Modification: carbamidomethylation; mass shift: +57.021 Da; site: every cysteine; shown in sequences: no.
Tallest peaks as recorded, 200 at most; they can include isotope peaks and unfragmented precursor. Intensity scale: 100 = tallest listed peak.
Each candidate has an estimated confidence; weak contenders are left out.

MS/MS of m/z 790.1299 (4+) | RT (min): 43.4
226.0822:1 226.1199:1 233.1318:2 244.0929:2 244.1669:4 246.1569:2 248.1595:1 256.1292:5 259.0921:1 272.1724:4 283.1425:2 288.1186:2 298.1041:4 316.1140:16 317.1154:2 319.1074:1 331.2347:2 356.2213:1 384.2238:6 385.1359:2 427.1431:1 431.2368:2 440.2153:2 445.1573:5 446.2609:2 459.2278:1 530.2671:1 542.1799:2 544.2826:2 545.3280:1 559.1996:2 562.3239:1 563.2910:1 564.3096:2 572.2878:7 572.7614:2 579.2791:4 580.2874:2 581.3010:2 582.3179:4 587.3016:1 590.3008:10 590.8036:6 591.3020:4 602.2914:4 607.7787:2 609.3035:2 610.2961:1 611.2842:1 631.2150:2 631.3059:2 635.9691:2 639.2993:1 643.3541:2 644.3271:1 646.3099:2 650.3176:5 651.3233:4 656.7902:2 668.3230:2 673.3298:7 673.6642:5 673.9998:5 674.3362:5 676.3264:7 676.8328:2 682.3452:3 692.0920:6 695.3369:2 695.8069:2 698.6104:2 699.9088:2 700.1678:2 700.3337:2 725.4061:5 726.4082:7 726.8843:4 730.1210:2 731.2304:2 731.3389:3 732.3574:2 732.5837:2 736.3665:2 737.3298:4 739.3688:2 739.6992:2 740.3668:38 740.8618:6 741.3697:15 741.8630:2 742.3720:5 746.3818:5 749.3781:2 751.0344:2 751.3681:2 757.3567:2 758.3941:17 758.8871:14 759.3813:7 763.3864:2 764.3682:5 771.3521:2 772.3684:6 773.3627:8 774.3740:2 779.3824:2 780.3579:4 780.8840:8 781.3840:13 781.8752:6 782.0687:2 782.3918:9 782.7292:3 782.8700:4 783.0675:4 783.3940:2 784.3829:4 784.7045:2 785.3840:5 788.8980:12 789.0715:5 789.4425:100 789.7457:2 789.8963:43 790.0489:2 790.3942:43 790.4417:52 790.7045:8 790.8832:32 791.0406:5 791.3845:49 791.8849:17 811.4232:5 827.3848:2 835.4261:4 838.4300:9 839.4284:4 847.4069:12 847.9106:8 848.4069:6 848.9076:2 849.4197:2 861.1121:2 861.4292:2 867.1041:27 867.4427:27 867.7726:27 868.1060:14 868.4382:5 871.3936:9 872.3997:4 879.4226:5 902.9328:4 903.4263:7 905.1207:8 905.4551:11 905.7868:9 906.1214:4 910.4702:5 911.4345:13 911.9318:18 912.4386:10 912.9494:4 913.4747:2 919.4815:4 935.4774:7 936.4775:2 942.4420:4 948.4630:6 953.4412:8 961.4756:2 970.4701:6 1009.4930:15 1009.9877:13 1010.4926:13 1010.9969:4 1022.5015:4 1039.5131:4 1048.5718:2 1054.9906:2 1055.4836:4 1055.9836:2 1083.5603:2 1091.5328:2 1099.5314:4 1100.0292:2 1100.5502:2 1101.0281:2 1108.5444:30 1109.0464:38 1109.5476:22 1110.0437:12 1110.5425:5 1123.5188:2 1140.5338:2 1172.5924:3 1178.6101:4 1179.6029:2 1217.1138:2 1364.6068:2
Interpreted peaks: {"226.08": "int. EN-H2O", "244.09": "int. EN", "256.13": "int. PAS", "259.09": "int. EE", "283.14": "int. NPA", "288.12": "a3", "298.10": "b3-H2O", "316.11": "b3", "317.12": "b3 isotope", "384.22": "int. PASK", "427.14": "b4-H2O", "440.22": "int. PVQD", "445.16": "b4", "542.18": "b5-NH3", "559.20": "b5", "562.32": "y4", "581.30": "y9-H2O++", "590.30": "y9++", "590.80": "y9++ isotope", "591.30": "y9++ 2nd isotope", "639.30": "y10-NH3++", "673.33": "y17+++", "673.66": "y17+++ isotope", "674.00": "y17+++ 2nd isotope", "674.34": "y17+++ 3rd isotope", "676.33": "y11++", "676.83": "y11++ isotope", "731.34": "b21+++", "739.37": "y19+++", "739.70": "y19+++ isotope", "780.88": "y13-H2O++", "781.38": "y13-NH3++", "782.07": "y20+++", "847.41": "y14++", "847.91": "y14++ isotope", "848.41": "y14++ 2nd isotope", "848.91": "y14++ 3rd isotope", "867.10": "y23+++", "867.44": "y23+++ isotope", "867.77": "y23+++ 2nd isotope", "868.11": "y23+++ 3rd isotope", "905.12": "y24+++", "905.46": "y24+++ isotope", "905.79": "y24+++ 2nd isotope", "906.12": "y24+++ 3rd isotope", "911.43": "y15++", "911.93": "y15++ isotope", "912.44": "y15++ 2nd isotope", "948.46": "y7-H2O", "1009.49": "y17++", "1009.99": "y17++ isotope", "1010.49": "y17++ 2nd isotope", "1011.00": "y17++ 3rd isotope", "1099.53": "y19-H2O++", "1100.03": "y19-H2O++ isotope", "1108.54": "y19++", "1109.05": "y19++ isotope", "1109.55": "y19++ 2nd isotope", "1110.04": "y19++ 3rd isotope", "1172.59": "y20++"}
Shortlist: {"(ac)-SGEENPASKPTPVQDVQGDGRWMSLHHR": "fairly confident, 90%"}
Modified residues: acetylation on the N-terminus | Formula: C133H205N43O45S | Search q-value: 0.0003 | Source protein: Platelet-activating factor acetylhydrolase IB subunit alpha1 (PAFAH1B3, Q15102) | Taxon: Homo sapiens | Measured neutral mass: 3156.490 Da | Order not shown by the fragments: S1-E3, P6-S8, P10-T11, P12-V13, D15-Q17, G18-D19, G20-R21, W22-S24, L25-R28

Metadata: Species in the dataset: Homo sapiens and Mus musculus. Sample details: strain: hiPSC-derived induced neurons; material: induced neurons; time: 3 weeks; extract: postsynaptic density fraction. The peptides result from digestion with trypsin. MS instrument: Q Exactive | fragmentation: HCD.